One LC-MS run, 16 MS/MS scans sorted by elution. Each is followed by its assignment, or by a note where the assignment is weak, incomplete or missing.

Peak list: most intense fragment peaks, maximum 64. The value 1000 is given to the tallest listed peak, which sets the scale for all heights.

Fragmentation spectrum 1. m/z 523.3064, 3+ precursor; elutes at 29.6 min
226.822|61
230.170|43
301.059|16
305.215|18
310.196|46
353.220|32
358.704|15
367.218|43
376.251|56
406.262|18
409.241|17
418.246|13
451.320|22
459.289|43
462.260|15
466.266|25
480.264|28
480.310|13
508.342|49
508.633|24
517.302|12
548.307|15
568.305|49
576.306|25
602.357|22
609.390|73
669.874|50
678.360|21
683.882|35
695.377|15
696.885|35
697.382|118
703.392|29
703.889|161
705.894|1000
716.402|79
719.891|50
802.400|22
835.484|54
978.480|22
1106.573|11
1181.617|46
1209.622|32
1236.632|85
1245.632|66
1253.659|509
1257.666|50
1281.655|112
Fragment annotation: 451.320 y1 +K[TMTpro], 508.342 y2 +G, 609.390 y3 +T, 835.484 y5 +PQ[Deamidated], 418.246 y5^2, 406.262 b1 +[TMTpro]-T, 310.196 b3^2 +GR, 367.218 b4^2 +N, 480.264 b6^2 +PQ[Deamidated], 409.241 y5-H2O^2, 466.266 y6-H2O^2, 602.357 b3-NH3, 716.402 b4-NH3, 358.704 b4-NH3^2, 517.302 p-H2O^3, 305.215 cleaved tag
Sequence: [TMTpro]-TGRNPQ[Deamidated]TGK[TMTpro], probability 98%
Mass error: -0.1 ppm
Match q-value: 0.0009
Organism: Bdellovibrio bacteriovorus

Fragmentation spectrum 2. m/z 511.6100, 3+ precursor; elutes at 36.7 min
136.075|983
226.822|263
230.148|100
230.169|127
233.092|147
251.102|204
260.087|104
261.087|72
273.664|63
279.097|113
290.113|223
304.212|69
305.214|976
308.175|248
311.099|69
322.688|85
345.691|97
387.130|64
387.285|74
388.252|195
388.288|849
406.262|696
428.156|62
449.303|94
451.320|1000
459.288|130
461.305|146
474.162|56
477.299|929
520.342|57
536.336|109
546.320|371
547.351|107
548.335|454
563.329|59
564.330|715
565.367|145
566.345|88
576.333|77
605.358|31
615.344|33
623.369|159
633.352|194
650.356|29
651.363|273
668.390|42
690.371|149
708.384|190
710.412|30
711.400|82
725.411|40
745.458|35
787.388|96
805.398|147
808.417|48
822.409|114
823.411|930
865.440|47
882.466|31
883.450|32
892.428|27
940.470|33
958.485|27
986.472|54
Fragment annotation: no ion series assigned
Sequence: not identified

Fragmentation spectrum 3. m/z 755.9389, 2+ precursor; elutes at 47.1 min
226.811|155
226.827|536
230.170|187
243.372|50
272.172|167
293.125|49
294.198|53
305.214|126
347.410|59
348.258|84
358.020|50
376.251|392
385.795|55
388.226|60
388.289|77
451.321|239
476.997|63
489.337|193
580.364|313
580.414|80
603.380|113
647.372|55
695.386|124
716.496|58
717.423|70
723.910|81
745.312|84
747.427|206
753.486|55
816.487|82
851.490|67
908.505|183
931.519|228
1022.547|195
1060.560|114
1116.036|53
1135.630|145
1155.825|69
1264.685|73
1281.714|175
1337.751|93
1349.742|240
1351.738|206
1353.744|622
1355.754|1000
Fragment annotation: 451.321 y1 +K[TMTpro], 580.364 y2 +E, 695.386 y3 +D, 908.505 y6 +GGV, 1022.547 y7 +N, 1135.630 y8 +I, 376.251 b1 +[TMTpro]-A, 489.337 b2 +I, 603.380 b3 +N, 717.423 b5 +GG, 816.487 b6 +V, 931.519 b7 +D, 1060.560 b8 +E, 348.258 a1, 747.427 p-NH3^2, 305.214 cleaved tag
Sequence: [TMTpro]-AINGGVDEK[TMTpro], probability 99%
Mass error: -1.0 ppm
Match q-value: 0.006
Peptide ends: one end was not made by the enzyme

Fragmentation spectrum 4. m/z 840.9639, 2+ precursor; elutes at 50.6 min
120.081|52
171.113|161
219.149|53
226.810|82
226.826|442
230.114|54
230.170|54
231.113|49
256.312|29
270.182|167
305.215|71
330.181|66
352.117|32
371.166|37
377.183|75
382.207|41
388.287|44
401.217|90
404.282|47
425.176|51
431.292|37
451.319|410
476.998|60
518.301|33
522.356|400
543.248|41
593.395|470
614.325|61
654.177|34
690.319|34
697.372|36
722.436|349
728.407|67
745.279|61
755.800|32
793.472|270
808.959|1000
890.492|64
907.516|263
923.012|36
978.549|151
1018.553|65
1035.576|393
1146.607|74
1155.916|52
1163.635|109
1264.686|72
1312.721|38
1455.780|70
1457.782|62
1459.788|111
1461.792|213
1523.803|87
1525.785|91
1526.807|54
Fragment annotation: 451.319 y1 +K[TMTpro], 522.356 y2 +A, 593.395 y3 +A, 722.436 y4 +E, 793.472 y5 +A, 907.516 y6 +N, 978.549 y7 +A, 1035.576 y8 +G, 1163.635 y9 +Q, 1264.686 y10 +T, 171.113 b2 +VA, 270.182 b3 +V, 518.301 b5 +FT, 890.492 y6-NH3, 1018.553 y8-NH3, 1146.607 y9-NH3, 697.372 y11-H2O^2, 230.114 TQ internal, 371.166 QGAN internal, 377.183 FTQ internal, 120.081 imm F, 305.215 cleaved tag
Sequence: VAVFTQGANAEAAK[TMTpro], probability 99%
Mass error: -2.1 ppm
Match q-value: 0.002

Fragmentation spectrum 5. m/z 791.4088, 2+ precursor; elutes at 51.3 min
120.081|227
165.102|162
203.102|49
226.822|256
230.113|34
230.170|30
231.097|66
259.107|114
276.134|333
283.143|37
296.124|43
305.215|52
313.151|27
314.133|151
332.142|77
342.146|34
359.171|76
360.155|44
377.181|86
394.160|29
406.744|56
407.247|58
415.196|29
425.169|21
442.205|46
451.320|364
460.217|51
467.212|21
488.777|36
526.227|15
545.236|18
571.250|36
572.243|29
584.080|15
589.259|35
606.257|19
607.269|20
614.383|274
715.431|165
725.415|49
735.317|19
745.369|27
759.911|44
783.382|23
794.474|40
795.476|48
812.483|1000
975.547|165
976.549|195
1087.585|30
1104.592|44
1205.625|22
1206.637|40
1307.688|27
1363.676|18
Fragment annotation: 451.320 y1 +K[TMTpro], 614.383 y2 +Y, 715.431 y3 +T, 812.483 y4 +P, 975.547 y5 +Y, 1104.592 y6 +E, 1205.625 y7 +T, 276.134 b2 +FQ, 377.181 b3 +T, 607.269 b5 +TE, 794.474 y4-H2O, 259.107 b2-NH3, 359.171 b3-H2O, 360.155 b3-NH3, 460.217 b4-H2O, 589.259 b5-H2O, 203.102 TT internal, 230.113 QT internal, 231.097 TE internal, 314.133 TTE-H2O internal, 332.142 TTE internal, 394.160 TEY internal, 120.081 imm F, 305.215 cleaved tag, 976.549 y5 iso1
Sequence: FQTTEYPTYK[TMTpro], probability 99%
Mass error: -1.1 ppm
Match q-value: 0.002

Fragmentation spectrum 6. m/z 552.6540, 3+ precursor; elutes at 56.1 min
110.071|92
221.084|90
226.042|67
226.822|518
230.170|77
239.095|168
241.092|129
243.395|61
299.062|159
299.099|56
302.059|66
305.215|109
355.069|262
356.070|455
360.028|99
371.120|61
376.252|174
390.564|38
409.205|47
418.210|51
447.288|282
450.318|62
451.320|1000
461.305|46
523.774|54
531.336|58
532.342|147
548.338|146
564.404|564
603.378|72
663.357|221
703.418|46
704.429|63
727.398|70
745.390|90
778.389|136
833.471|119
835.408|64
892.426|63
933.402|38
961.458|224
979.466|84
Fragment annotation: 451.320 y1 +K[TMTpro], 564.404 y2 +I, 376.252 b1 +[TMTpro]-A, 447.288 b2 +A, 548.338 b3 +T, 663.357 b4 +D, 778.389 b5 +N[Deamidated], 835.408 b6 +G, 892.426 b7 +G, 979.466 b8 +S, 961.458 b8-H2O, 305.215 cleaved tag
Sequence: [TMTpro]-AATDN[Deamidated]GGSLIK[TMTpro], probability 99%
Mass error: +0.9 ppm
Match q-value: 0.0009

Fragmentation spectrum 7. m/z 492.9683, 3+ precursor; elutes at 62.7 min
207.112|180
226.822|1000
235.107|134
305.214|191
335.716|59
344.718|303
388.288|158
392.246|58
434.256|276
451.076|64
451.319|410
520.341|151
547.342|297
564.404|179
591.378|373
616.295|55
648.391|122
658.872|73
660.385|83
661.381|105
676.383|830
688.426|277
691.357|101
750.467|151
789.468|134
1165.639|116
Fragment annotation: 451.319 y1 +K[TMTpro], 520.341 y2 +S[Dehydrated], 591.378 y3 +A, 688.426 y4 +P, 344.718 y4^2, 434.256 b1 +[TMTpro]-E, 547.342 b2 +L, 676.383 b3 +E, 789.468 b4 +I, 335.716 y4-H2O^2, 648.391 a3, 305.214 cleaved tag
Sequence: [TMTpro]-ELEIPAS[Dehydrated]K[TMTpro], probability 90%
Mass error: -0.9 ppm
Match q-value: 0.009
Organism: Bdellovibrio bacteriovorus

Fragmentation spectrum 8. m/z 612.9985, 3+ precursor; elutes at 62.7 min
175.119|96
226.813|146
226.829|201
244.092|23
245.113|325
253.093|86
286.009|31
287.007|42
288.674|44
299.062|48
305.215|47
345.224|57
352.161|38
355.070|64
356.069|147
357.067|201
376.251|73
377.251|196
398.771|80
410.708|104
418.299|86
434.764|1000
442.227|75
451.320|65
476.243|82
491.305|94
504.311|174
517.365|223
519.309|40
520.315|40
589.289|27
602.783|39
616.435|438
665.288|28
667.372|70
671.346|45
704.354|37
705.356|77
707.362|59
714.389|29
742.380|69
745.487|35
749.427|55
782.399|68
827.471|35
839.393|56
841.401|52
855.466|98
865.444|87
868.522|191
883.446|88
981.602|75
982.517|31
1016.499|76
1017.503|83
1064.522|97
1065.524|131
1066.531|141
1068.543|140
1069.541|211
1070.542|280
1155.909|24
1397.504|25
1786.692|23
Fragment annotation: 175.119 y1 +R, 671.346 y6, 742.380 y7 +A, 855.466 y8 +L, 376.251 b1 +[TMTpro]-A, 504.311 b2 +Q, 667.372 b3 +Y, 782.399 b4 +D, 883.446 b5 +T, 982.517 b6 +V, 865.444 b5-H2O, 305.215 cleaved tag
Sequence: [TMTpro]-AQYDTVLANEVT[Dehydrated]AR, probability 30% / [TMTpro]-AQYDTVLANE[Dehydrated]VTAR, probability 5%

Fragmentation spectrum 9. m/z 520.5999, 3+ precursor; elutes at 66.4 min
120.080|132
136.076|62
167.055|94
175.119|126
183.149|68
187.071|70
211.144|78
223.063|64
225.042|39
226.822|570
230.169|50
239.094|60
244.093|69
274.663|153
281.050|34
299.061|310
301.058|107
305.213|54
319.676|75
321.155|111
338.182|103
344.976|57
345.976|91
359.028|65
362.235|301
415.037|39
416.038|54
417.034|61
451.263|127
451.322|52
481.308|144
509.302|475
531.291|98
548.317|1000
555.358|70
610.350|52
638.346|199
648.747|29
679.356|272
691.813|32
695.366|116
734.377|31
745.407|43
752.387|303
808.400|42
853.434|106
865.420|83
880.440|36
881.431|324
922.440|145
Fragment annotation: 175.119 y1 +R, 338.182 y2 +Y, 451.263 y3 +L, 548.317 y4 +P, 274.663 y4^2, 679.356 y5 +M, 808.400 y6 +Q[Deamidated], 865.420 y7 +G, 922.440 y8 +G, 362.235 b1 +[TMTpro]-G, 509.302 b2 +F, 638.346 b3 +E, 695.366 b4 +G, 752.387 b5 +G, 881.431 b6 +Q[Deamidated], 321.155 y2-NH3, 531.291 y4-NH3, 734.377 b5-H2O, 481.308 a2, 610.350 a3, 853.434 a6, 183.149 PL-CO internal, 187.071 EG internal, 211.144 PL internal, 244.093 EGG internal, 120.080 imm F, 136.076 imm Y, 305.213 cleaved tag
Sequence: [TMTpro]-GFEGGQ[Deamidated]MPLYR, probability 99%
Mass error: +0.3 ppm
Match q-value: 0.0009

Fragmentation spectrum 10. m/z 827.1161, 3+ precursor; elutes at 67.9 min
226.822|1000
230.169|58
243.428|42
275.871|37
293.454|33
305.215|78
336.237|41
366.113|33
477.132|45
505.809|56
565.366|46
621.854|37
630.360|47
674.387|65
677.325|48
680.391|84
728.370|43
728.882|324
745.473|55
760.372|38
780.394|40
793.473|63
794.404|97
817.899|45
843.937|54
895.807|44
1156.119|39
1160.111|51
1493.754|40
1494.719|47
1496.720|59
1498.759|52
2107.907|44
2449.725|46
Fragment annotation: 565.366 y2 +NK[TMTpro], 680.391 y3 +D, 793.473 y4 +I, 505.809 b4^2, 728.882 b8^2, 794.404 b9^2 +M, 843.937 b10^2 +V, 305.215 cleaved tag
Sequence: [TMTpro]-K[TMTpro]GTDEMAN[Deamidated]MVIDNK[TMTpro], probability 85%
Mass error: -0.6 ppm
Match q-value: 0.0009
Organism: Bdellovibrio bacteriovorus

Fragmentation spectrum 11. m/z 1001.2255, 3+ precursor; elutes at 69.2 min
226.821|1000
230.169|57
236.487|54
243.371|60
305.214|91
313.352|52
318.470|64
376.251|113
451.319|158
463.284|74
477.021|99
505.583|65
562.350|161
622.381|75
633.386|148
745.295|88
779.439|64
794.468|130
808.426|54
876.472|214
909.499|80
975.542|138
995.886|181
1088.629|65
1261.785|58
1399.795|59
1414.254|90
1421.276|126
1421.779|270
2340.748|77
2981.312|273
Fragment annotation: 451.319 y1 +K[TMTpro], 622.381 y3 +GN, 794.468 y5 +AT, 909.499 y6 +D, 779.439 y9^2 +TK[TMTpro]D, 376.251 b1 +[TMTpro]-A, 463.284 b2 +S, 562.350 b3 +V, 633.386 b4 +A, 876.472 b6 +QN[Deamidated], 975.542 b7 +V, 1088.629 b8 +I, 305.214 cleaved tag
Sequence: [TMTpro]-ASVAQN[Deamidated]VILNETK[TMTpro]DDATGNK[TMTpro], probability 65% / [TMTpro]-ASVAQ[Deamidated]NVILNETK[TMTpro]DDATGNK[TMTpro], probability 30%
Organism: Bdellovibrio bacteriovorus

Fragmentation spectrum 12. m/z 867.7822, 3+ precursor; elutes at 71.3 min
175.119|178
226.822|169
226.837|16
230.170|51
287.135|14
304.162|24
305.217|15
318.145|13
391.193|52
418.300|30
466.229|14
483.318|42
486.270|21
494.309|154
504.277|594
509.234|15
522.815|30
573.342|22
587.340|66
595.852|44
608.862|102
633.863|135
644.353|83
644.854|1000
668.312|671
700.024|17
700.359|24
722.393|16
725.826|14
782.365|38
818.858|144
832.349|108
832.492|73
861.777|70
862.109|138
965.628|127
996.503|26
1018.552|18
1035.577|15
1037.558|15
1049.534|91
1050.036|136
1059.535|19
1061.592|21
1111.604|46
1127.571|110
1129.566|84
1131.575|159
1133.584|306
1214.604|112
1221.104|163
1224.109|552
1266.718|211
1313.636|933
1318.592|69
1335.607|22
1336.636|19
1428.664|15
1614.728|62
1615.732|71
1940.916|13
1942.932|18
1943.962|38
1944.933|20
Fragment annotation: 175.119 y1 +R, 304.162 y2 +E, 391.193 y3 +S, 504.277 y4 +L, 782.365 y6 +YD, 996.503 y8 +TL, 1313.636 y11 +PGY, 1428.664 y12 +D, 818.858 y14^2 +GE[Cation:Na], 418.300 b1 +[TMTpro]-L, 965.628 b3 +K[TMTpro]D, 483.318 b3^2, 587.340 b5^2 +GE[Cation:Na], 644.854 b6^2 +D, 1049.534 b13^2, 287.135 y2-NH3, 486.270 y4-H2O, 861.777 p-H2O^3, 862.109 p-NH3^3, 318.145 PGY internal, 305.217 cleaved tag, 1050.036 b13^2 iso1
Sequence: [TMTpro]-LK[TMTpro]DGEDPGYTLYDLSER plus a sodium ion in place of a proton (+21.982 Da), site not determined, probability 90%

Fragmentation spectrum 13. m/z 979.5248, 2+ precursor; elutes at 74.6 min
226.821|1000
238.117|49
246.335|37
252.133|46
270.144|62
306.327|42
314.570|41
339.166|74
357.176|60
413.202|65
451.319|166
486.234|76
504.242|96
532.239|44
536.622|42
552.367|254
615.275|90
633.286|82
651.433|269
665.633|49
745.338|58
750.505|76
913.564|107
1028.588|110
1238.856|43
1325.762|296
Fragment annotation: 451.319 y1 +K[TMTpro], 552.367 y2 +T, 651.433 y3 +V, 750.505 y4 +V, 913.564 y5 +Y, 1028.588 y6 +D, 1325.762 y9 +PSI, 270.144 b3 +TPA, 357.176 b4 +S, 504.242 b5 +F, 633.286 b6 +E, 252.133 b3-H2O, 339.166 b4-H2O, 486.234 b5-H2O, 615.275 b6-H2O, 413.202 PSID internal, 532.239 PASFE internal
Sequence: TPASFEPSIDYVVTK[TMTpro], probability 99%
Mass error: -0.9 ppm
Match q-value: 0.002

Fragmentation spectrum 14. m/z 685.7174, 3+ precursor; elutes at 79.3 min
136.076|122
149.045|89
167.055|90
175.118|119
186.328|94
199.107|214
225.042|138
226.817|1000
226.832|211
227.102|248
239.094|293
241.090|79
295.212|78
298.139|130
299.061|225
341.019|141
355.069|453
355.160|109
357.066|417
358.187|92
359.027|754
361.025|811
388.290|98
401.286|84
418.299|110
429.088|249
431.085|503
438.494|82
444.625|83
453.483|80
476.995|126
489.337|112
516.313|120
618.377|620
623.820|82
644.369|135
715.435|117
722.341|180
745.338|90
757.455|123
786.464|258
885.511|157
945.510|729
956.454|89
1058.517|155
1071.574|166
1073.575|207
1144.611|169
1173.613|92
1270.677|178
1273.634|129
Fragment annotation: 175.118 y1 +R, 401.286 y3 +IL, 516.313 y4 +N[Deamidated], 644.369 y5 +Q, 757.455 y6 +L, 885.511 y7 +Q, 1071.574 y9 +GE, 418.299 b1 +[TMTpro]-L, 489.337 b2 +A, 618.377 b3 +E, 715.435 b4 +P, 786.464 b5 +A
Sequence: [TMTpro]-LAEPAPTGEQLQN[Deamidated]ILR, probability 95%
Mass error: -1.4 ppm
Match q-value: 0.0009

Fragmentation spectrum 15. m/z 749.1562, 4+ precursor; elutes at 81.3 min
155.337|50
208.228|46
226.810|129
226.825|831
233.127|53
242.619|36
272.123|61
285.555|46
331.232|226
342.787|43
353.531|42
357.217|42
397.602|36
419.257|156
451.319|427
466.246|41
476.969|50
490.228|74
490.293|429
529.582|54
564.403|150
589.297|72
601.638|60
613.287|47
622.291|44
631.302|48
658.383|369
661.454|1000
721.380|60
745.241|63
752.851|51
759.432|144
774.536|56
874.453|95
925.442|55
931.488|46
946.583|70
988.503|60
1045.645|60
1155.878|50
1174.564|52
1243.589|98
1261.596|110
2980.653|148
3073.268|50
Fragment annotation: 451.319 y1 +K[TMTpro], 564.403 y2 +L, 661.454 y3 +P, 331.232 y3^2, 774.536 y4 +I, 946.583 y6 +GD, 1045.645 y7 +V, 419.257 b1 +[TMTpro]-N, 490.293 b2 +A, 658.383 b4 +PA, 759.432 b5 +T, 874.453 b6 +N[Deamidated], 931.488 b7 +G, 988.503 b8 +G, 1174.564 b10 +AD, 1261.596 b11 +S, 1243.589 b11-H2O, 272.123 VGD internal, 490.228 PYTQ internal, 589.297 PYTQV internal
Sequence: [TMTpro]-NAPATN[Deamidated]GGADSPYTQVVVGDIPLK[TMTpro], probability 99%
Mass error: -1.5 ppm
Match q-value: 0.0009
Organism: Bdellovibrio bacteriovorus

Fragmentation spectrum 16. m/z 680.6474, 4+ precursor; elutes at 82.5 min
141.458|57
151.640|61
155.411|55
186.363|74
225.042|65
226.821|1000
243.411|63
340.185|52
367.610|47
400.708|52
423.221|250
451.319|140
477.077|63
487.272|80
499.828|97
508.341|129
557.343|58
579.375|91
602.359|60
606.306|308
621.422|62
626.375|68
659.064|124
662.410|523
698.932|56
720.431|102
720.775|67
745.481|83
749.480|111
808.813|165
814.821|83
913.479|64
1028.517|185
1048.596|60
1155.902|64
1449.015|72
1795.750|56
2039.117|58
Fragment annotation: 451.319 y1 +K[TMTpro], 499.828 y3^2 +DK[TMTpro], 557.343 y4^2 +D, 662.410 y6^2 +PL, 606.306 b3 +[TMTpro]-N[Deamidated]GE, 1028.517 b7, 423.221 PPLD internal
Sequence: [TMTpro]-N[Deamidated]GEPPLDIAAIPLDDK[TMTpro]K[TMTpro], probability 85%
Mass error: -0.7 ppm
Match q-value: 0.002

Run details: The digesting enzyme was trypsin. MS instrument: Orbitrap Fusion Lumos.